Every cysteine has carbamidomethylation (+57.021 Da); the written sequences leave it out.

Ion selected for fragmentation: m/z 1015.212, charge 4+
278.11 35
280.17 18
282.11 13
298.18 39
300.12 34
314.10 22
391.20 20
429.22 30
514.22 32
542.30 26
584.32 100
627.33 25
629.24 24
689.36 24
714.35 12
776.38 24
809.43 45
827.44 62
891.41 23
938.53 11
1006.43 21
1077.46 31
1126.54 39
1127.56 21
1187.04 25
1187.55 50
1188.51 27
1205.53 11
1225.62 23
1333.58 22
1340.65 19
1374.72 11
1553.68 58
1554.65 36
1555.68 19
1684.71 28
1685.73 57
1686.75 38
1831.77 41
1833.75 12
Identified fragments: 776.38 [y6], 891.41 [y7], 1006.43 [y8], 1077.46 [y9], 1205.53 [y10], 1333.58 [y11], 1553.68 [y13], 1684.71 [y14], 1831.77 [y15], 1187.04 [y20^2], 278.11 [b2], 391.20 [b3], 627.33 [b5], 714.35 [b6], 827.44 [b7], 1126.54 [b10], 1225.62 [b11], 1340.65 [b12], 1187.55 [b21^2], 1188.51 [y10-NH3], 809.43 [b7-H2O], 280.17 [SLP-H2O internal], 282.11 [PSD-H2O internal], 298.18 [SLP internal], 300.12 [PSD internal], 429.22 [PVTM internal], 514.22 [PSDVD internal], 542.30 [PVTMI internal], 629.24 [PSDVDD internal], 689.36 [PVTMIF internal]
Possible identities: {"YNIVHSLPSDVDDTEPVTMIFMGYQQADDNEEEKK": "99%"}
Chemical formula: C175H265N43O64S2; Monoisotopic mass: 4056.8245 Da; Intensity explained: 73%; Protein match: Palmdelphin (Palmd, Q9JHU2); Neutral mass: 4056.819 Da

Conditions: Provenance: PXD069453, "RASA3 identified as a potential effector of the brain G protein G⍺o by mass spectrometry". Sample organism: Mus musculus. Whole brain lysate pretreated with GDP or GTPγS; anti-Gαo or control IgG crosslinked-bead IP; short SDS-PAGE gel plug, in-gel trypsin digestion; nanoACQUITY UPLC C18, Q Exactive Plus DDA HCD. Recorded for this sample: material: whole brain lysate immunoprecipitate; treatment: anti-Gαo IP, GDP; dose: 100 µM nucleotide; extract: gel plug in-gel tryptic digest. The protein sample was treated with trypsin for digestion. Spectrometer: Q Exactive Plus.